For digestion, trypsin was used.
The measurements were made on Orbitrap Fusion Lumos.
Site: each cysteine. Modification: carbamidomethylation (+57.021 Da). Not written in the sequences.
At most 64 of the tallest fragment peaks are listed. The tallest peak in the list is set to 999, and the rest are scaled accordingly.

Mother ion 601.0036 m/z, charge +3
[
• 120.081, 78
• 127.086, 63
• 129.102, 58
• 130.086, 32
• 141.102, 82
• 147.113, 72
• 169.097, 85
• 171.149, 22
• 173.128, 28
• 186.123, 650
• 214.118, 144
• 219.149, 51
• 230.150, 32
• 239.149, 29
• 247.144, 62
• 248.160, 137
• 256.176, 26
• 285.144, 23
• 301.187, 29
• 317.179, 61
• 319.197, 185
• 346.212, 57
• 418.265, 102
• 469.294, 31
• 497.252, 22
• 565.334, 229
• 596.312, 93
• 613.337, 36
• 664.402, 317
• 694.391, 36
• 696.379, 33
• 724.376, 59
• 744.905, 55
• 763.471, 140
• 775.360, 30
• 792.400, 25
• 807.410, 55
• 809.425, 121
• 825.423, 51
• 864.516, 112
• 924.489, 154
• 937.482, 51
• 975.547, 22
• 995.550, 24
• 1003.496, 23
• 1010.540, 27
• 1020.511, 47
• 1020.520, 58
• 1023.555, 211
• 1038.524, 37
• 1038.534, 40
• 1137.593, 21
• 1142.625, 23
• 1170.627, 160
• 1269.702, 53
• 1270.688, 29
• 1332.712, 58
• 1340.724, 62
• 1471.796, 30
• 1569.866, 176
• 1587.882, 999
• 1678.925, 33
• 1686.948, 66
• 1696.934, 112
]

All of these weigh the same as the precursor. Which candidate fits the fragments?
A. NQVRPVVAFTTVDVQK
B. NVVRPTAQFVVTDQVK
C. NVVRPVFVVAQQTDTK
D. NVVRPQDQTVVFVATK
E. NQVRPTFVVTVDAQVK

The answer is D. Matched b and y ion counts: 5 for A, 7 for B, 8 for C, 18 for D and 4 for E.

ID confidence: 99%
Identified fragments:
147.11 y1
248.16 y2
319.20 y3
418.27 y4
565.33 y5
664.40 y6
763.47 y7
864.52 y8
1332.71 y12
744.91 y13++
1587.88 y14
1686.95 y15
214.12 b2
694.39 b6
809.43 b7
937.48 b8
1038.53 b9
1137.59 b10
129.10 y1-H2O
130.09 y1-NH3
230.15 y2-H2O
301.19 y3-H2O
975.55 y9-NH3
1471.80 y13-NH3
1569.87 y14-H2O
792.40 b7-NH3
1020.52 b9-H2O
186.12 a2
1010.54 a9
219.15 internal VF-CO
247.14 internal VF
256.18 internal VR
346.21 internal VVF
120.08 imm(F)